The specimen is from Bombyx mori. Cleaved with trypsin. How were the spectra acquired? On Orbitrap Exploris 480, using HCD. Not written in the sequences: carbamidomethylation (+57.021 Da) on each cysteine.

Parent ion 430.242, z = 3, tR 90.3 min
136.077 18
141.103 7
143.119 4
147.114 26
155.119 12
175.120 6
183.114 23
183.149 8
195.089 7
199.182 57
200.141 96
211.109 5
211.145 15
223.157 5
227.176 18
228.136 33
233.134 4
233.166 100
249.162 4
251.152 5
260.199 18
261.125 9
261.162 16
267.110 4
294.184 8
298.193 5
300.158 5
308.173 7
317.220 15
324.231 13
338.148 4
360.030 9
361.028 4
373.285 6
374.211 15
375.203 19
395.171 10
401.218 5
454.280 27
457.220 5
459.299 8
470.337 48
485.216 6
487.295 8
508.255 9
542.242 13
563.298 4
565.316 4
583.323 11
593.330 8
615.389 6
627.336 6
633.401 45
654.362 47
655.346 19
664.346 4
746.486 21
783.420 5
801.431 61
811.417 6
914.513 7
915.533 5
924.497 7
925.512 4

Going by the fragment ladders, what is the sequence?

The precursor ion (m/z 430.242, charge 3+) has a neutral mass of 1287.704 Da.

In the y series, reading runs from the C-terminus and begins at water plus a proton (19.018):
y1 147.114: +128.096 = K
y2 260.199: +113.085 = L/I
y3 317.220: +57.021 = G
y4 454.280: +137.060 = H
y5 583.323: +129.043 = E
y6 654.362: +71.039 = A
y7 801.431: +147.069 = F
y8 914.513: +113.082 = L/I
How far from the last y ion to MH+? 374.20 = an unresolved gap

b fragments, read from the N-terminus, starting with one proton (1.007):
b2 261.162: +260.155 = maybe F + L/I; order not shown
b3 375.203: +114.041 = N

Partial sequence: [gap 260.155]NLFAEHGLK. I and L are not distinguished.

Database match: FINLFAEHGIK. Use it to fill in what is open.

- FI: calculated 260.152, observed 260.155
Whole peptide: calculated 1287.698 Da, measured 1287.704.

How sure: 0.99
Peak annotations:
mz,ion
147.114,y(1)
233.166,a(2)
260.199,y(2)
261.162,b(2)
308.173,int(HGI)
317.220,y(3)
338.148,int(AEH)
375.203,b(3)
395.171,int(AEHG)
401.218,y(7)++
454.280,y(4)
485.216,int(FAEH)
563.298,b(10)-NH3++
565.316,y(5)-H2O
583.323,y(5)
654.362,y(6)
783.420,y(7)-H2O
801.431,y(7)
914.513,y(8)